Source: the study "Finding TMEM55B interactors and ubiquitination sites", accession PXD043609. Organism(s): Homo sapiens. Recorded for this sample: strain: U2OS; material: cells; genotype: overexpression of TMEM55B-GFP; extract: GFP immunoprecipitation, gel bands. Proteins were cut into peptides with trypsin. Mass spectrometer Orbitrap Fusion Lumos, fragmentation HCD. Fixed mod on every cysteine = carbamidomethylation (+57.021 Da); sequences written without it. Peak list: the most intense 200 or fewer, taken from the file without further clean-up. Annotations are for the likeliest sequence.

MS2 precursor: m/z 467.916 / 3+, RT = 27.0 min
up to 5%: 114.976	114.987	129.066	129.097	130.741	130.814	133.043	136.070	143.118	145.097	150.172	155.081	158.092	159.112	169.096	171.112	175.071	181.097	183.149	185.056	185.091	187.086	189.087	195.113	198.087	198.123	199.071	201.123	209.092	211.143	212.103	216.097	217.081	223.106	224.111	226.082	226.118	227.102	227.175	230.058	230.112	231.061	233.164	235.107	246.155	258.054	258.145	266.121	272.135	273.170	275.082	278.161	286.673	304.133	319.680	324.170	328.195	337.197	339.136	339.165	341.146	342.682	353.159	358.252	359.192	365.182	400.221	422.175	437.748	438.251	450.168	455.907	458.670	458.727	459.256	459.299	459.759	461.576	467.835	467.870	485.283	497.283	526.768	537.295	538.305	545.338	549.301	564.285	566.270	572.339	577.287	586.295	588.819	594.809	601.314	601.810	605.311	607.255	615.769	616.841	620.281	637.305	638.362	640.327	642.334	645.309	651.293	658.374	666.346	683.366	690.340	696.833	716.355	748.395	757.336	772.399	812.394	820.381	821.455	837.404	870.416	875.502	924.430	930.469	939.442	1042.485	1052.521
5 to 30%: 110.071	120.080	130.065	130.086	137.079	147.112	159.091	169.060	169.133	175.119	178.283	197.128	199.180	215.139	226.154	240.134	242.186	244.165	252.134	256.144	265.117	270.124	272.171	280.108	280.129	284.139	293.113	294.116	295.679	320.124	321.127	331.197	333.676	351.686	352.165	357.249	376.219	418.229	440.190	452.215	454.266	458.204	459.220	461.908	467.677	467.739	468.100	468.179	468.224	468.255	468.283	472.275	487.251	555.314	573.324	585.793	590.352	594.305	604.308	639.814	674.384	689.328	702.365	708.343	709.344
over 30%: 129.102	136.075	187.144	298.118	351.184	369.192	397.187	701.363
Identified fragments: y1-H2O = 129.102, y1-NH3 = 130.086, y1 = 147.112, immonium W = 159.091, a2 = 187.144, b2-H2O = 197.128, b2 = 215.139, y2-H2O = 226.154, y2 = 244.165, b5-H2O²⁺ = 278.161, y3 = 331.197, b6-NH3²⁺ = 342.682, y6²⁺ = 351.184, y6²⁺+i = 351.686, internal-KET = 359.192, y4-H2O = 400.221, y4 = 418.229, b4-H2O = 454.266, internal-PWSS = 458.204, b4 = 472.275, internal-KETQ = 487.251, b5-H2O = 555.314, b5 = 573.324, y10-NH3²⁺ = 585.793, y10-NH3²⁺+i = 586.295, y10²⁺ = 594.305, y10²⁺+i = 594.809, y5 = 604.308, y5+i = 605.311, y11-NH3²⁺ = 642.334, b6-H2O = 683.366, y6 = 701.363, y6+i = 702.365, y7-NH3 = 812.394, y8 = 930.469, y9-NH3 = 1042.485
Best hit: TLKETQPWSSPK 99%
Theoretical neutral mass: 1400.7300 Da
Share of listed intensity explained: 28%
Cleavages seen: 9 of 11
Protein match: Neurofibromin (NF1, P21359)
Residues: 2487-2498
Organism: Homo sapiens